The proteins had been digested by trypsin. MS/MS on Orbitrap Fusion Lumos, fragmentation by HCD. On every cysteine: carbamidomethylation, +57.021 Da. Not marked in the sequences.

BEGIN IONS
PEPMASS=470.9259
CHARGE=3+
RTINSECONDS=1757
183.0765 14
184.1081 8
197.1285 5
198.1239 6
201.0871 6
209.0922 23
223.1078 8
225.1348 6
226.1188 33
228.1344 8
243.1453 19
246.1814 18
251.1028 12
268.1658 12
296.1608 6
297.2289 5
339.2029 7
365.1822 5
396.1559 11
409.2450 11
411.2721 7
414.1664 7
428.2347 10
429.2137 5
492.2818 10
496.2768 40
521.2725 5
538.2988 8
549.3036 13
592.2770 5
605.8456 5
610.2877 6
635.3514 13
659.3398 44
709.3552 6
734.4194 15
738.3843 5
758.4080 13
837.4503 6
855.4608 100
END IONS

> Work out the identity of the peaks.
183.0765  b2-H2O+
197.1285  int(PV)
201.0871  b2+
223.1078  int(YS-CO)
228.1344  int(IN)
243.1453  int(NK)
246.1814  y2+
251.1028  int(YS)
296.1608  b3-H2O+
396.1559  int(YSY-H2O)
409.2450  y3+
414.1664  int(YSY)
428.2347  y7++
492.2818  y8++
496.2768  y4+
538.2988  b5-H2O+
549.3036  y9++
605.8456  y10++
610.2877  int(PVYSY)
635.3514  b6-H2O+
659.3398  y5+
709.3552  int(PVYSYV)
734.4194  b7-H2O+
758.4080  y6+
837.4503  y7-H2O+
855.4608  y7+

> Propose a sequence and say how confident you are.
#1 EAINKPVYSYVK: 99%

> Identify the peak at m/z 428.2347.
Peak at m/z 428.2347, assigned y7++: the last 7 residues (PVYSYVK), charge 2+.

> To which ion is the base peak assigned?
The signal at m/z 855.4608 corresponds to y7+, namely the last 7 residues (PVYSYVK), charge 1+.